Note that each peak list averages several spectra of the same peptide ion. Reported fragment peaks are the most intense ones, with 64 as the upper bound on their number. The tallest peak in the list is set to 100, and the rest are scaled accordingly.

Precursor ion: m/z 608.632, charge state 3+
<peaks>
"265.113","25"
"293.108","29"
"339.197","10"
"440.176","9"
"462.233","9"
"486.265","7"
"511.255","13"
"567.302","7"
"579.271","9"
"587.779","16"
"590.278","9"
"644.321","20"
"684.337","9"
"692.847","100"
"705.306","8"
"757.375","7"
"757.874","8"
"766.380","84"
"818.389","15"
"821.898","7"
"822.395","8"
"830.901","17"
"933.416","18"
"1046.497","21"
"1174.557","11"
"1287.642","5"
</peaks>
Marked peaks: 265.11 = a2, 293.11 = b2, 339.20 = internal PLQ, 440.18 = b3, 462.23 = y12^3+, 486.27 = internal FPLQ, 511.26 = y13^3+, 567.30 = internal PLQLD, 579.27 = y10-NH3^2+, 587.78 = y10^2+, 590.28 = y5, 644.32 = y11^2+, 684.34 = y12-NH3^2+, 692.85 = y12^2+, 705.31 = y6, 757.38 = y13-H2O^2+, 757.87 = y13-NH3^2+, 766.38 = y13^2+, 818.39 = y7, 821.90 = y14-H2O^2+, 822.40 = y14-NH3^2+, 830.90 = y14^2+, 933.42 = y8, 1046.50 = y9, 1174.56 = y10, 1287.64 = y11
First choice: YEFPLQLDLDRDDGK (99%)
Calculated monoisotopic mass: 1822.8737 Da
Residues the ladder does not order: R11-K15

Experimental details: Taxon: Zea mays. Fragmentation type: CID.